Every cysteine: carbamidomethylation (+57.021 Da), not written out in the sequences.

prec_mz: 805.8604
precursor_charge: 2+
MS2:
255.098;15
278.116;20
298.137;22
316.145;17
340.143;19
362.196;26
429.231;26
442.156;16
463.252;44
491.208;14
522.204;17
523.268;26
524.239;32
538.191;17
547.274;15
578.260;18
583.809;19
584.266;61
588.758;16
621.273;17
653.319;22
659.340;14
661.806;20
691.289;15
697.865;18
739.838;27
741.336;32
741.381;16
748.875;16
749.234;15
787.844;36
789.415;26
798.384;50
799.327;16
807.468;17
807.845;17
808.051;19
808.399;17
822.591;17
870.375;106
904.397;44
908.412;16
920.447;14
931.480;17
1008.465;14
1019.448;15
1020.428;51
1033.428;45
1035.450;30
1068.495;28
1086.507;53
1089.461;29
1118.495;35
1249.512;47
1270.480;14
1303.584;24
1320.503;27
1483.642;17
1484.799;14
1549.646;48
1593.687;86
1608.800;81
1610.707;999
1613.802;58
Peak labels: y3 +TNK at 362.20; y4 +T at 463.25; y6 +YN(deam) at 741.34; y7 +Y at 904.40; y9 +VD at 1118.50; b7 at 870.38; b8 +Y at 1033.43; b10 +N(deam)T at 1249.51; precursor at 1610.71
Peptide: KGFCVDYYN(deam)TTNK
Match confidence: probable, 85%
Modified residues: deamidation on N9 | Chemical formula: C71H103N17O24S | Monoisotopic mass: 1609.7083 Da | Precursor error: -1.2 ppm | Intensity explained: 50% | Bond coverage: 6 of 12 | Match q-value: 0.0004 | Observed mass: 1609.706 Da | Order not fixed by the main ion series: K1-C4, V5-D6, T11-K13

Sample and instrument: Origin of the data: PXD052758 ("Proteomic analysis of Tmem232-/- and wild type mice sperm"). The sample comes from Mus musculus. The sample: material: sperm from caudal epididymis; time: 8 weeks old; multiplexed genotypes: Tmem232 knockout and wild type. Cleavage enzyme: trypsin. Acquisition instrument: timsTOF Pro. Note that fragments of known charge are reported as if singly charged.